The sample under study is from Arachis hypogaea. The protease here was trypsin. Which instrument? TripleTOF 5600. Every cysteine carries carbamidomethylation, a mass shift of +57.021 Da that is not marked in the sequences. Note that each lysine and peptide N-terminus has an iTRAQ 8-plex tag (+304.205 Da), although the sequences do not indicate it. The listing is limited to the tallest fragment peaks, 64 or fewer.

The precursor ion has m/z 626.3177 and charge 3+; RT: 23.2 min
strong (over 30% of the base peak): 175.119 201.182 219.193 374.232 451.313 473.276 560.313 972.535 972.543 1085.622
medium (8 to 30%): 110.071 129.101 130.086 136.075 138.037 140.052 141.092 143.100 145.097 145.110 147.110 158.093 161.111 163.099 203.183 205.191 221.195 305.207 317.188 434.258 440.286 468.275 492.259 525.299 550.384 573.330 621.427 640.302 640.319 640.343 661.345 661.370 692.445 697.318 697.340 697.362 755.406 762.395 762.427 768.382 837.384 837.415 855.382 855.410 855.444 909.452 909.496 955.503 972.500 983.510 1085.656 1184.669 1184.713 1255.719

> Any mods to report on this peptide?
Yes. Reportable: deamidation on N3.

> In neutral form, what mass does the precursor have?
1875.931 Da, i.e. (m/z − 1.00728) × 3.

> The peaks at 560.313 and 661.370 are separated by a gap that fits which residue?
Observed difference: 101.057. Matching residue: threonine (T). Residue mass: 101.048.

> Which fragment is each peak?
175.119 → y1
317.188 → y3
473.276 → y5
560.313 → y6
661.370 → y7
909.496 → y9
468.275 → b1
525.299 → b2
640.319 → b3
697.340 → b4
768.382 → b5
855.410 → b6
158.093 → y1-NH3
837.415 → b6-H2O
440.286 → a1
136.075 → immonium Y

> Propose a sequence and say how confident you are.
YGN[Deamidated]GASIFTTSGVAAR
P(correct): 99%

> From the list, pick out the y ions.
y1, y3, y5, y6, y7 and y9.

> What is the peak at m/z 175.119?
m/z 175.119 is y1: the last residue (R), charge 1+.

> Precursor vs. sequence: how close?
Error -17.1 ppm vs. calculated m/z 626.3284.

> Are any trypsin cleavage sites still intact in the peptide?
None were missed.